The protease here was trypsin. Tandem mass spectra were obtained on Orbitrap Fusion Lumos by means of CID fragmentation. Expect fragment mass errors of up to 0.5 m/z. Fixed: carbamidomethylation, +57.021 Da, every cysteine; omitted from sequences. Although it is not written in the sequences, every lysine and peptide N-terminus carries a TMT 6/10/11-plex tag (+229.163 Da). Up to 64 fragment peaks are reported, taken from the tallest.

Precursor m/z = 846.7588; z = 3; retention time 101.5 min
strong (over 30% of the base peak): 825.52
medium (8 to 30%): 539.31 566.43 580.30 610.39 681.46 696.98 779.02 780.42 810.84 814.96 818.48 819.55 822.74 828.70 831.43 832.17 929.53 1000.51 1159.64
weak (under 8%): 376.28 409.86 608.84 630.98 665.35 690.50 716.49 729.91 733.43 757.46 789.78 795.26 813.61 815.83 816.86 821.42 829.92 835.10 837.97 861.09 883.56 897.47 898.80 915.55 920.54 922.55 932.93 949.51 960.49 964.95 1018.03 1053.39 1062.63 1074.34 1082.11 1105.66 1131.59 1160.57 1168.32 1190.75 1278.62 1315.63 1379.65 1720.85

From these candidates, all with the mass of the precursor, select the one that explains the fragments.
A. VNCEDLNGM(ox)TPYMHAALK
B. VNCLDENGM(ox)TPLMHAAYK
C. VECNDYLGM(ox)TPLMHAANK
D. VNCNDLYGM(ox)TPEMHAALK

Best fit: B

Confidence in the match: confident
Ions assigned: 376.28 [y1], 409.86 [y5^2+], 539.31 [y2], 566.43 [b8^2+], 580.30 [y8^2+], 610.39 [y3], 681.46 [y4], 690.50 [b10^2+], 716.49 [b4], 729.91 [b11-H2O^2+], 818.48 [y5], 831.43 [b5], 861.09 [b13^2+], 920.54 [b14-H2O^2+], 929.53 [b14^2+], 949.51 [y6], 960.49 [b6], 964.95 [b15^2+], 1000.51 [b16^2+], 1062.63 [y7], 1082.11 [b17^2+], 1105.66 [y17^2+], 1131.59 [b8], 1159.64 [y8], 1160.57 [y8 isotope], 1278.62 [b9], 1379.65 [b10], 1720.85 [b13]